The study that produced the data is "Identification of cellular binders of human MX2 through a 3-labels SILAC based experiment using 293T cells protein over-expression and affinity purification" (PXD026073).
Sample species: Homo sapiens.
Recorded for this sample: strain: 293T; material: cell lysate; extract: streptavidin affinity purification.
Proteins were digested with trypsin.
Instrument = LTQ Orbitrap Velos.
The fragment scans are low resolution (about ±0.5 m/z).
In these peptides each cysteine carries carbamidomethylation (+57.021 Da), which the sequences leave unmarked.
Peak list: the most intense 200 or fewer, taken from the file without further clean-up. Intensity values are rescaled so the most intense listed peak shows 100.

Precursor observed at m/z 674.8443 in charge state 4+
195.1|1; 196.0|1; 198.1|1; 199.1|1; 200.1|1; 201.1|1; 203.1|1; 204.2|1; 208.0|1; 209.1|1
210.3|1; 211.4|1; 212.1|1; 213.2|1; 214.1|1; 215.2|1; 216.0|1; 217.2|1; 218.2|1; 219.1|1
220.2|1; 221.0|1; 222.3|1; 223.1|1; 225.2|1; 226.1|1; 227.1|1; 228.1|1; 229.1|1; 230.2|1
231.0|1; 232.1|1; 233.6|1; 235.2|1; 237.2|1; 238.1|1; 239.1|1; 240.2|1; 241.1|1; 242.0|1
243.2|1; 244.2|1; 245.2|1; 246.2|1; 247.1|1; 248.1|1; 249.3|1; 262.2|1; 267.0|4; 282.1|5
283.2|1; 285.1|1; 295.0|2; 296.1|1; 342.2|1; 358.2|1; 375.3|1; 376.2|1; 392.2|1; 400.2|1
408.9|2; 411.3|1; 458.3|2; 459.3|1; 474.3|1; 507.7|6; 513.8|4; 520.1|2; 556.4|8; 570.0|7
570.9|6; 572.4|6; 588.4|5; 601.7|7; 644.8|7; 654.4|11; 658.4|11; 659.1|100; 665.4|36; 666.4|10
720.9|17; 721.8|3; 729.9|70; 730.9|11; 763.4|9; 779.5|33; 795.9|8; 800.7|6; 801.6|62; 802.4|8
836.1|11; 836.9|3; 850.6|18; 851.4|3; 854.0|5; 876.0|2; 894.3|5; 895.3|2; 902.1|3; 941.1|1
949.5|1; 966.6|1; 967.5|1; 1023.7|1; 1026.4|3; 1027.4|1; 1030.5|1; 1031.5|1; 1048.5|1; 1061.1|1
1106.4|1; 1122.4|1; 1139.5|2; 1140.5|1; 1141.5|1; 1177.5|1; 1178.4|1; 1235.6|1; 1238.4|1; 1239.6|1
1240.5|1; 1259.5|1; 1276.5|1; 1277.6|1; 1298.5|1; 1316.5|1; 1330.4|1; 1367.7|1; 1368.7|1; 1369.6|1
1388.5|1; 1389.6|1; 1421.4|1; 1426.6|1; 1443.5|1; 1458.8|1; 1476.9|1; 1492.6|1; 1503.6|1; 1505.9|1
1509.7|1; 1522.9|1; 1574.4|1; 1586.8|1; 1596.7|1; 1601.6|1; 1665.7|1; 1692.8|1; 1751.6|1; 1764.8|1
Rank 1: M[Oxidation]FNQDIEK[Label:2H(4)]LVEGEEVVR[Label:13C(6)]ENETR[Label:13C(6)], 99%
Modifications: oxidation on M1, a SILAC label on K8, a heavy SILAC label on R17 and a heavy SILAC label on R22 | Elemental formula: C100[13C]12H178[2H]4N32O42S | Theoretical neutral mass: 2695.3464 Da | Intensity explained: 55% | Backbone bonds with an ion: 13 of 21 | From protein: Interferon-induced GTP-binding protein Mx2 (MX2, P20592) | Organism: Homo sapiens | Order not shown by the fragments: N3-I6, G12-E13, V16-R17, E18-E20, T21-R22
What each peak is:
267.0: a2
282.1: y2
295.0: b2
458.3: y7^2+
507.7: y8^2+
513.8: b8^2+
572.4: y9^2+
644.8: y16^3+
654.4: y5
665.4: y11^2+
720.9: y18^3+ or y12-18^2+
729.9: y12^2+
779.5: y13^2+
801.6: y20^3+
836.1: y14^2+
850.6: y21^3+
894.3: b7
895.3: b7 isotope
902.1: y15^2+
1026.4: b8
1027.4: b8 isotope